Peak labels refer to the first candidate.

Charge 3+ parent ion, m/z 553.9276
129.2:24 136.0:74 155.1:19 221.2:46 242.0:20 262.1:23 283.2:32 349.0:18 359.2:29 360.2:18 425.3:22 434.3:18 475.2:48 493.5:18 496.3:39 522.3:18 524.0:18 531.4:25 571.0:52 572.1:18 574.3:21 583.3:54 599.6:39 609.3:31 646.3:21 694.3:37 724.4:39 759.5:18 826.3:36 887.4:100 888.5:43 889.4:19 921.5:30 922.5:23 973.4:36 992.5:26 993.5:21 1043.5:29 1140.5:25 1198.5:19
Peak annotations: 262.1 y2 +DK, 425.3 y3 +Y, 583.3 y5 +GT, 826.3 y7 +DQ, 973.4 y8 +F, 574.3 b5, 129.2 y1-18, 694.3 y6-17, 609.3 b11-18^2, 475.2 b4 or b8^2, 136.0 imm Y
Best match: VNNM[+15.9949]VLFDQGTYDK
Match probability: 99%
Modified residues: oxidation on M4
Chemical formula: C72H110N18O25S
Precursor error: -0.0 ppm
Intensity explained: 33%
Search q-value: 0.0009
Stretches of unproven order: V1-V5, D8-Q9, G10-T11, D13-K14

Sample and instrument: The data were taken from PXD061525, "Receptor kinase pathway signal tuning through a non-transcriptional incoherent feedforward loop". Sample species: Arabidopsis thaliana. Sample details: treatment: CLE45 peptide; material: roots; dose: 20 nM; time: 3 h treatment; extract: anti-GFP immunoprecipitate, gel lane 15-250 kDa. The digesting enzyme was trypsin. Recorded on Orbitrap Fusion. Fragments were measured at unit resolution, so match them within 0.5 m/z.